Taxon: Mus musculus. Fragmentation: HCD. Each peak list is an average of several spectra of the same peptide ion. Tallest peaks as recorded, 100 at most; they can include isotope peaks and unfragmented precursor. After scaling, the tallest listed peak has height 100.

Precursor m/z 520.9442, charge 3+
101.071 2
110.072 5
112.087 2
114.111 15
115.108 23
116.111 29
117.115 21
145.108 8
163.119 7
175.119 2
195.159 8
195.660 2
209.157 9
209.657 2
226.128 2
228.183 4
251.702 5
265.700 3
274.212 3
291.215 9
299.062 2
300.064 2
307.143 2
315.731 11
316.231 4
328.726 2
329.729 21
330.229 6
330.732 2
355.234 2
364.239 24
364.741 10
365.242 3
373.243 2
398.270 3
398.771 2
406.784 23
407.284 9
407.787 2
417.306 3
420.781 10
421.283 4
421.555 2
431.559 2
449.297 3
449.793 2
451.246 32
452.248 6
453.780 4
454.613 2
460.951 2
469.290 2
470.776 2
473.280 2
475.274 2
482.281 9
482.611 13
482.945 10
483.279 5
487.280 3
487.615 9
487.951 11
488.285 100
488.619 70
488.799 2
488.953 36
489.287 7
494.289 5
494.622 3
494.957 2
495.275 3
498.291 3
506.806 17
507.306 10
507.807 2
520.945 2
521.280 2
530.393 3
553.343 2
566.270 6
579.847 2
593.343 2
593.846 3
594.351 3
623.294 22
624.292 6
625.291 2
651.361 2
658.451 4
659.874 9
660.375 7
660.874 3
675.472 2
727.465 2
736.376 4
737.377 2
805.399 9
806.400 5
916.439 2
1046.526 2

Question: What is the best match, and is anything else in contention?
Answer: [iTRAQ4plex]-K[iTRAQ4plex]IQS[Phospho]LGDC[Carbamidomethyl]K[iTRAQ4plex]
Confidence: firm, 99%

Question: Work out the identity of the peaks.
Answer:
101.071 → Q immonium
114.111 → tag reporter
115.108 → tag reporter
116.111 → tag reporter
117.115 → tag reporter
145.108 → cleaved tag
209.157 → b1^2+
209.657 → b1^2+ iso1
226.128 → y2^2+
265.700 → b2^2+
291.215 → y1
329.729 → b3^2+
330.229 → b3^2+ iso1
330.732 → b3^2+ iso2
364.239 → b4-H3PO4^2+
364.741 → b4-H3PO4^2+ iso1
365.242 → b4-H3PO4^2+ iso2
417.306 → b1
420.781 → b5-H3PO4^2+
421.283 → b5-H3PO4^2+ iso1
449.297 → b6-H3PO4^2+
449.793 → b6-H3PO4^2+ iso1
451.246 → y2
452.248 → y2 iso1
488.285 → prec-H3PO4^3+
488.619 → prec-H3PO4^3+ iso1
488.953 → prec-H3PO4^3+ iso2
489.287 → prec-H3PO4^3+ iso3
506.806 → b7-H3PO4^2+
507.306 → b7-H3PO4^2+ iso1
507.807 → b7-H3PO4^2+ iso2
520.945 → prec^3+
521.280 → prec^3+ iso1
530.393 → b2
566.270 → y3
623.294 → y4
624.292 → y4 iso1
625.291 → y4 iso2
658.451 → b3
727.465 → b4-H3PO4
736.376 → y5
737.377 → y5 iso1
805.399 → y6-H3PO4
806.400 → y6-H3PO4 iso1

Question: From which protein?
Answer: Alanine--tRNA ligase, cytoplasmic (Aars1, Q8BGQ7), residues 396 to 404.